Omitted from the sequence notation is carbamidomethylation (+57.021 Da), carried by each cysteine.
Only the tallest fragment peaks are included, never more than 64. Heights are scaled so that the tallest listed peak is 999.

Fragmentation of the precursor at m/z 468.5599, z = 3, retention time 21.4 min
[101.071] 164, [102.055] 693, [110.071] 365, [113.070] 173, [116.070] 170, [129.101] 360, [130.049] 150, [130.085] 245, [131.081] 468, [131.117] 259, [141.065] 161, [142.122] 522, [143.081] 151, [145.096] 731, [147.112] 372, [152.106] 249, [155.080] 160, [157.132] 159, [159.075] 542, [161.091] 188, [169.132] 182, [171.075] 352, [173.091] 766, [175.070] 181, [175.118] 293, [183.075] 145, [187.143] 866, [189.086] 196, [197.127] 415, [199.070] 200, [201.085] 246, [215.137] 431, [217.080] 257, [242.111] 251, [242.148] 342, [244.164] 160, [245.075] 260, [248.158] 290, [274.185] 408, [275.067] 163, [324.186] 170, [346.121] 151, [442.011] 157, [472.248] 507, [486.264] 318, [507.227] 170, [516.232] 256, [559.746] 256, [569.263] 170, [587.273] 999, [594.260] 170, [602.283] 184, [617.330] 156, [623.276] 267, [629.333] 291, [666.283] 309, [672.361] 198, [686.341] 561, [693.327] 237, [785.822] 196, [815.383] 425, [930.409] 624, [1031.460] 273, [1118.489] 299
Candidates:
* LTASTDEVDSHTK 0.99
Precursor error: +0.2 ppm
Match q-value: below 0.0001
From protein: DNA-dependent protein kinase catalytic subunit (PRKDC, A0A671UDM0)
Measured neutral mass: 1402.658 Da
Stretches of unproven order: L1-T2, S10-H11
Peak assignments:
m/z 102.055: immonium E
m/z 110.071: immonium H
m/z 116.070: y2-NH3²⁺
m/z 129.101: y1-H2O
m/z 130.085: y1-NH3
m/z 147.112: y1
m/z 187.143: a2
m/z 197.127: b2-H2O
m/z 215.137: b2
m/z 248.158: y2
m/z 346.121: int. TDE
m/z 472.248: y4
m/z 507.227: y9-H2O²⁺
m/z 516.232: y9²⁺
m/z 559.746: y10²⁺
m/z 569.263: y5-H2O
m/z 587.273: y5
m/z 686.341: y6
m/z 815.383: y7
m/z 930.409: y8
m/z 1031.460: y9
m/z 1118.489: y10

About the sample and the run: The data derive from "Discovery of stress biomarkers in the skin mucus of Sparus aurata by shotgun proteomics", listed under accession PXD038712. Material from Sparus aurata was analysed. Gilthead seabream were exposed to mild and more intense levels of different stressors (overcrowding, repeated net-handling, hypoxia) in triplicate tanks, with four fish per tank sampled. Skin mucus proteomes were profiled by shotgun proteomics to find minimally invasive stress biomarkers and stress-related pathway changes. Sample conditions: material: skin mucus; treatment: hypoxia. Peptides were generated by digestion with trypsin. For these measurements the instrument was Q Exactive.